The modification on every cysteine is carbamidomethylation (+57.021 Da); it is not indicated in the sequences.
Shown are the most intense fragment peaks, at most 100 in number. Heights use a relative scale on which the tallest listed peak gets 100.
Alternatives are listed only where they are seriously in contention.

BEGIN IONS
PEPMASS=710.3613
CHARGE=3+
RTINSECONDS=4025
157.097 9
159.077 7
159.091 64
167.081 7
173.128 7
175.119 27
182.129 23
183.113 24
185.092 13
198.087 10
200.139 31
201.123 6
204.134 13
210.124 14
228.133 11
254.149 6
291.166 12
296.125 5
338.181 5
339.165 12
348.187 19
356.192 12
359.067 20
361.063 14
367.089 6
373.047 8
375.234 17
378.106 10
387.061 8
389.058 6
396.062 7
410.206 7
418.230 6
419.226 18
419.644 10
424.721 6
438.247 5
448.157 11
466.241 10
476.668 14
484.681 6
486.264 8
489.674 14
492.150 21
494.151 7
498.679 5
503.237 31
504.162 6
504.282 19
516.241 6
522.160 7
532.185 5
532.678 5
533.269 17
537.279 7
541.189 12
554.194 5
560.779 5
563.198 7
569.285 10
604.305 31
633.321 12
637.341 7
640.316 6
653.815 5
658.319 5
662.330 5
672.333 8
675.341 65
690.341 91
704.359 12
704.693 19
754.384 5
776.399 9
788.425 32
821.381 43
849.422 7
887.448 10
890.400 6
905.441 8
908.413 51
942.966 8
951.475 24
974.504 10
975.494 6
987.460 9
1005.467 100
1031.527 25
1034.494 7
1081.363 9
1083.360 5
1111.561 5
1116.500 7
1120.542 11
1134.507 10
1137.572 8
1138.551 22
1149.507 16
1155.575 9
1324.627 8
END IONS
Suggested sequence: QVQAARPDTSTWLAANAGSGK
Probability correct: 0.99
Other candidates: none
PTMs: none
Formula: C90H145N29O31
Intensity explained: 37%
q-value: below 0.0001
Protein's organism: Ruegeria pomeroyi
Observed mass: 2128.062 Da
Residues whose order the peaks leave open: Q1-V2, A4-T11, G20-K21
Assigned peaks: imm W (159.09); a_2 (200.14); y_2 (204.13); b_2-18 (210.12); b_2 (228.13); y_3 (291.17); b_3-17 (339.17); y_4 (348.19); b_3 (356.19); b_4-17 (410.21); y_5 (419.23); b_8-18^2 (424.72); y_6-17 (516.24); y_6 (533.27); b_11-18^2 (569.29); y_7 (604.31); b_6-17 (637.34); y_8-17 (658.32); b_12-18^2 (662.33); y_8 (675.34); precursor-18^3 (704.36); precursor-17^3 (704.69); b_14-18^2 (754.38); y_9 (788.43); b_8-17 (849.42); y_18^2 (887.45); y_19-17^2 (942.97); y_19^2 (951.48); y_10 (974.50); b_11-18 (1137.57); b_11-17 (1138.55); b_11 (1155.58); b_12-17 (1324.63)

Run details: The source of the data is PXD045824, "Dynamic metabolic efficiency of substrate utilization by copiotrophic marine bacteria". Organisms in this study: Alteromonas macleodii and Ruegeria pomeroyi DSS-3. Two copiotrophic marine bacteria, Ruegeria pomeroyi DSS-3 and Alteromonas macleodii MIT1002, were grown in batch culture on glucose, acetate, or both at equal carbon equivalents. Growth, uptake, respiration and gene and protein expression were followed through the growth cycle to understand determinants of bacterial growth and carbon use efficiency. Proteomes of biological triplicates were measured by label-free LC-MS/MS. Recorded for this sample: strain: DSS-3; material: cells; medium: glucose + acetate. Proteins were cut into peptides with trypsin. Spectra were acquired on Orbitrap Fusion.